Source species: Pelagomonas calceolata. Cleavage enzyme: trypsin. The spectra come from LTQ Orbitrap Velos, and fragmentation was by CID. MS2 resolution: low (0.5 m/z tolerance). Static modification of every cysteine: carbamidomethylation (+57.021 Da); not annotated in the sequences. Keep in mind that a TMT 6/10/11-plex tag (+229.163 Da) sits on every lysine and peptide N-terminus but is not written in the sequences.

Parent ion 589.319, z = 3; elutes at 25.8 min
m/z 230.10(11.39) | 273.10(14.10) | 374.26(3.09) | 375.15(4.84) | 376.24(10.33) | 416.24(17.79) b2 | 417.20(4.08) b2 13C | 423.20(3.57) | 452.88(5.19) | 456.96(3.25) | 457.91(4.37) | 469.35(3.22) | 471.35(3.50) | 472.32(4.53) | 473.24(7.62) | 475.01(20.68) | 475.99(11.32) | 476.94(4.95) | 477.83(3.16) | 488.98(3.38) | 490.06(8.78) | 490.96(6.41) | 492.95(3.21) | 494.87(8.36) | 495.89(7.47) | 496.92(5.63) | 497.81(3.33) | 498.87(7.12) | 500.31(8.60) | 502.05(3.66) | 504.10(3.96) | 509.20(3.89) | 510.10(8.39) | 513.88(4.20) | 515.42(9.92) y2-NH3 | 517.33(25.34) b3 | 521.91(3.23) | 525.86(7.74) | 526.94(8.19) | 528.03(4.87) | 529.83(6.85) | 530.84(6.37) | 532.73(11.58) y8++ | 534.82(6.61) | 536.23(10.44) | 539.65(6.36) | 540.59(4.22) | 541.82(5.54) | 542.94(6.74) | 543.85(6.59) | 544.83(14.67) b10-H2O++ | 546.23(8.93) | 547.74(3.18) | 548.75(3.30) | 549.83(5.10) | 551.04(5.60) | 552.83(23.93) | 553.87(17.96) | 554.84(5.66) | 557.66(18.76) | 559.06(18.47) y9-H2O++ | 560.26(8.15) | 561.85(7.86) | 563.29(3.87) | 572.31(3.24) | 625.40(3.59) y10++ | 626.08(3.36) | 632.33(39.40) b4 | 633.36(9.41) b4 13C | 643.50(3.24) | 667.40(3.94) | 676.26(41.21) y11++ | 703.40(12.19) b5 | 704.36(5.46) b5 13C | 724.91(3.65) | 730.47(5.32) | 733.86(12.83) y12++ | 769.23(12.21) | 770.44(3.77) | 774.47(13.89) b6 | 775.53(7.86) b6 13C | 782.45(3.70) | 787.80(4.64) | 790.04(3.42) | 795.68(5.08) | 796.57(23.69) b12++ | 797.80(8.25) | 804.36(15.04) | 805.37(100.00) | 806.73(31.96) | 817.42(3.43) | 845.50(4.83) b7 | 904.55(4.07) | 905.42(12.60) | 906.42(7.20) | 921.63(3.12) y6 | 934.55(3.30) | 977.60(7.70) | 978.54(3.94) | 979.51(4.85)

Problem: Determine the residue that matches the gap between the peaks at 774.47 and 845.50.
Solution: For a gap of 71.03, the match is alanine (A), with residue mass 71.04.

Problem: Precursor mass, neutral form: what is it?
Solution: Mass (neutral) 1764.935 Da, computed as (m/z − 1.00728) × 3.

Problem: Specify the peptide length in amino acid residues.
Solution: Length: 13 residues.

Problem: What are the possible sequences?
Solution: ADTDAAASSSQKR
Estimated confidence: 99%